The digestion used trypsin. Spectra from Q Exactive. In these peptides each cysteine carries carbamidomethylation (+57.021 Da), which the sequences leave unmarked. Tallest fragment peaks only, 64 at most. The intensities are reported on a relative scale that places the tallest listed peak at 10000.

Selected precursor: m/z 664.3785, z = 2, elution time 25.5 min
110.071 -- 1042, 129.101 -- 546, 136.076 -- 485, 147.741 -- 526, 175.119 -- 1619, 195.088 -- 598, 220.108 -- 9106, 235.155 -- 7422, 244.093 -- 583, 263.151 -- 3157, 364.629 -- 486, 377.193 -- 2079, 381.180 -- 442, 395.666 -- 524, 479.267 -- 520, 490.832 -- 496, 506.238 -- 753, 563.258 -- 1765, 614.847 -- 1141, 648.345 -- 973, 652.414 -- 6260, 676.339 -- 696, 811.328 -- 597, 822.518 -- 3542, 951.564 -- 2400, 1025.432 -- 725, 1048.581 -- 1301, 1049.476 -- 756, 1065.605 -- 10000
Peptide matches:
1. (+26)-VHNEGLPAPIVR | good
Mass error: +1.2 ppm | Measured neutral mass: 1326.742 Da | Order taken from the database: V1-H2, P7-V11
Fragment matches:
110.071 -- 1042 "Imm-H", 129.101 -- 546 "unknown", 136.076 -- 485 "unknown", 147.741 -- 526 "unknown", 175.119 -- 1619 "y1", 195.088 -- 598 "unknown", 220.108 -- 9106 "unknown", 235.155 -- 7422 "a2", 244.093 -- 583 "internal NE", 263.151 -- 3157 "b2", 364.629 -- 486 "unknown", 377.193 -- 2079 "b3", 381.180 -- 442 "unknown", 395.666 -- 524 "unknown", 479.267 -- 520 "unknown", 490.832 -- 496 "unknown", 506.238 -- 753 "b4", 563.258 -- 1765 "b5", 614.847 -- 1141 "unknown", 648.345 -- 973 "a6", 652.414 -- 6260 "y6", 676.339 -- 696 "b6", 811.328 -- 597 "unknown", 822.518 -- 3542 "y8", 951.564 -- 2400 "y9", 1025.432 -- 725 "unknown", 1048.581 -- 1301 "y10-17", 1049.476 -- 756 "unknown", 1065.605 -- 10000 "y10"